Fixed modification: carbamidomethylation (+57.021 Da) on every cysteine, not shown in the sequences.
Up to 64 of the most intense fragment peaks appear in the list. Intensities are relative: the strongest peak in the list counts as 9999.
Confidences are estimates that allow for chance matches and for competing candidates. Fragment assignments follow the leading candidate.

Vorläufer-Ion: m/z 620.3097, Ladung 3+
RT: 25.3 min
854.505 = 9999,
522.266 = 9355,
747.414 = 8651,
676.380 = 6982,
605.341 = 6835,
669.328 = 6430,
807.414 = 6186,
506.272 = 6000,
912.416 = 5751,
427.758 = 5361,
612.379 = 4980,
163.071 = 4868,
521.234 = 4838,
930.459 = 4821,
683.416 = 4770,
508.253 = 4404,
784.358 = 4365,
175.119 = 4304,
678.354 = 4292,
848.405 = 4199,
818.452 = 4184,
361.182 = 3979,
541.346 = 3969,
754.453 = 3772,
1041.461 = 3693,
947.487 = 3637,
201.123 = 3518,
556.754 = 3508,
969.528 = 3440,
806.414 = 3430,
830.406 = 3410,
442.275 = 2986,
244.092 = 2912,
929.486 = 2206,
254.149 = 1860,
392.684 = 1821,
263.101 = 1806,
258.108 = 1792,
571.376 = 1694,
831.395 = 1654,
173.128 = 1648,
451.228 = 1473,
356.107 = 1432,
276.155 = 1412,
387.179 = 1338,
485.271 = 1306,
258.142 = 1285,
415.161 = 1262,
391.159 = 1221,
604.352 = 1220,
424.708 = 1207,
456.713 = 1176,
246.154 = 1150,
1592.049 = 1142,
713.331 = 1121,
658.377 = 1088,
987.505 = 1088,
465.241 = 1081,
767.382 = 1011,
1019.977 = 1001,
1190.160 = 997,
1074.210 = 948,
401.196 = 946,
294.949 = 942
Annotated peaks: y1 = 175.119 | internal DQ = 244.092 | y2 = 246.154 | internal QE = 258.108 | internal FD = 263.101 | internal FDQ = 391.159 | b7++ = 392.684 | y4-CH4SO = 442.275 | b4 = 451.228 | b8++ = 456.713 | y9-H2O++ = 465.241 | y4 = 506.272 | b9++ = 521.234 | b5 = 522.266 | y5-CH4SO = 541.346 | b10++ = 556.754 | y5 = 605.341 | y6-CH4SO = 612.379 | b6 = 669.328 | y6 = 676.380 | y7-CH4SO = 683.416 | y7 = 747.414 | y8-CH4SO = 754.453 | b7 = 784.358 | y8 = 818.452 | b8 = 912.416 | y9-H2O = 929.486 | y9-NH3 = 930.459 | y9 = 947.487 | b9 = 1041.461
Assignment: HIEAAFDQEAAAVLM[Oxidation]AR
Estimated probability: 0.99
Also possible: none in contention
Formula: C80H127N23O26S
Precursor mass error: +1.6 ppm
Explained intensity: 59%
Protein match: Protein transport protein Sec23B (SEC23B, Q15437)
Species: Homo sapiens

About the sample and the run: Sample from Homo sapiens. A COFRADIC protocol is applied to enrich ubiquitinated peptides from a native human Jurkat cell lysate and map endogenous ubiquitination sites without tagged ubiquitin or remnant antibodies. A single lysate was processed and its COFRADIC fractions were analysed separately by LC-MS/MS. Recorded for this sample: run type: fraction series; strain: Jurkat; material: cell lysate; extract: ubiquitinated peptides (COFRADIC enrichment); method: Q Exactive. Proteins were cut into peptides with trypsin. Which fragmentation method? HCD.